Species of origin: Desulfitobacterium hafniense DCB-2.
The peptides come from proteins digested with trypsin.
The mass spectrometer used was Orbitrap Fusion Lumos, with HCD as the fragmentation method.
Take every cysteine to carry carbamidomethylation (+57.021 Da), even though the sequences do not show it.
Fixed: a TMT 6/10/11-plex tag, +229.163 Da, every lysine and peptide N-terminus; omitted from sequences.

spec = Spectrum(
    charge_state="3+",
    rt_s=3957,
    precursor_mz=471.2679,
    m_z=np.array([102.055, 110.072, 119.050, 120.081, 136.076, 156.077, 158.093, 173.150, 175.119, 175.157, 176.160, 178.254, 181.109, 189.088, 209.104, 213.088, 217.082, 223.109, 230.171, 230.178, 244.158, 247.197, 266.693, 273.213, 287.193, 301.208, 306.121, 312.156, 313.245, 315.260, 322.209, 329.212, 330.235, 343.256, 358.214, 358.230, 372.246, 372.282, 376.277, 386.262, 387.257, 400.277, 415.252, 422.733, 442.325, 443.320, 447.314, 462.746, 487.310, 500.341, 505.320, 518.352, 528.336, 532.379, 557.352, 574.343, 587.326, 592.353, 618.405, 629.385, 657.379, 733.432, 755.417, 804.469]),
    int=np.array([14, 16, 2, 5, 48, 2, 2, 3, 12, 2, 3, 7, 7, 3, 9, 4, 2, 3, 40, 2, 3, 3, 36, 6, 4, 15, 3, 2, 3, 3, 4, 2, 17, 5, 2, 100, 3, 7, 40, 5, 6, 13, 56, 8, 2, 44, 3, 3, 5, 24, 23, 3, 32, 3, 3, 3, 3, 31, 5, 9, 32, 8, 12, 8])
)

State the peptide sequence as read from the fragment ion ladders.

The precursor's neutral mass is 1410.782 Da, given m/z 471.2679 and charge 3+.

y series, C-terminal residue first, counted from water plus a proton (19.018):
y1 376.277: +357.259 = K(+229.16)
y2 505.320: +129.043 = E
y3 592.353: +87.033 = S
y4 755.417: +163.064 = Y
Last y ion to MH+: 656.37 = an unassigned stretch

Series: b; read from: N-terminus; start: a proton (1.007):
b1 301.208: +300.201 = A with the terminal +229.16
b2 415.252: +114.044 = N
b3 528.336: +113.084 = L/I
b4 657.379: +129.043 = E

matched_peptide = ANIEYSEK; calculated_mass = 1410.776 Da. The steps do not tell L from I, so the letters chosen there are not shown by the ladders.

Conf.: very strong, 99%
Annotated peaks: {"b2": 415.25, "imm. Y": 136.08, "cleaved tag": 230.17, "y1": 376.28, "b4": 657.38, "b3": 528.34, "y3": 592.35, "a3": 500.34, "y2": 505.32, "b1": 301.21, "imm. E": 102.06, "y4": 755.42, "a4": 629.39, "a2": 387.26, "a1": 273.21, "y2-H2O": 487.31, "SE-CO internal": 189.09, "y2-H2O++": 244.16, "y3-H2O": 574.34, "SE internal": 217.08}